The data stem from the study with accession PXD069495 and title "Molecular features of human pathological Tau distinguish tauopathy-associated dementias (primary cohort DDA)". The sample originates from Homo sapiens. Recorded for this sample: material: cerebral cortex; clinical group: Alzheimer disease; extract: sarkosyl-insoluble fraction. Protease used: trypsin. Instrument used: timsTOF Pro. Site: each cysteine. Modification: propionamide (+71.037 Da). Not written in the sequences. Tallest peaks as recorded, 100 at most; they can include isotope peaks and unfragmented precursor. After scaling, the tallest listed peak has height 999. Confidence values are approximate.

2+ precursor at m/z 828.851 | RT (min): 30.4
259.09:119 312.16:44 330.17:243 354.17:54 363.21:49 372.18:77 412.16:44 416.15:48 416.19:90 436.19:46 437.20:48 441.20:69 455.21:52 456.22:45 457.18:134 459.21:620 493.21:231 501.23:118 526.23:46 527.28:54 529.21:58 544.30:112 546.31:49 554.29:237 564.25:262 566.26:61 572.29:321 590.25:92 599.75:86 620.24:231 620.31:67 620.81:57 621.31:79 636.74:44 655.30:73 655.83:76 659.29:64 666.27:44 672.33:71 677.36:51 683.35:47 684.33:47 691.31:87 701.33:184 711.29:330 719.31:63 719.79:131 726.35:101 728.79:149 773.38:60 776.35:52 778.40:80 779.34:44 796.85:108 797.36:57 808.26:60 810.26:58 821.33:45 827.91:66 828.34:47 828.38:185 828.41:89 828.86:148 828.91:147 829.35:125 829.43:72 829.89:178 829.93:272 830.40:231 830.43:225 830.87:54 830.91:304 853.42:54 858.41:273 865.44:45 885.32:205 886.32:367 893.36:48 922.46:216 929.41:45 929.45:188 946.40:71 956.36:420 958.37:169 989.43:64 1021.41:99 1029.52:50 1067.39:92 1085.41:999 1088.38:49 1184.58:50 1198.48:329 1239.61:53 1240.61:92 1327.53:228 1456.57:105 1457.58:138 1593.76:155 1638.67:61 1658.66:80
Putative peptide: TVEEIEACM[+15.9949]AGCDK
Probability correct: 0.99
Modified residues: oxidation on M9
Formula: C65H109N17O27S3
Calculated monoisotopic mass: 1655.6841 Da
Intensity explained: 47%
Bonds covered: 10 of 13
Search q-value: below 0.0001
Taxon: Homo sapiens
Peak annotations:
259.09  internal EE
312.16  b3-H2O+
330.17  b3+
354.17  internal EEI-H2O
372.18  internal EEI
436.19  y3+
441.20  b4-H2O+
459.21  b4+
493.21  y4+
554.29  b5-H2O+
564.25  y5+
572.29  b5+
599.75  y10++
701.33  b6+
711.29  y6+
719.79  y12-H2O++
728.79  y12++
796.85  precursor-CH4SO++
797.36  precursor-CH4SO++ isotope
885.32  y7+
946.40  b8+
956.36  y8+
1021.41  y9-CH4SO+
1067.39  y9-H2O+
1085.41  y9+
1198.48  y10+
1327.53  y11+
1456.57  y12+
1457.58  y12+ isotope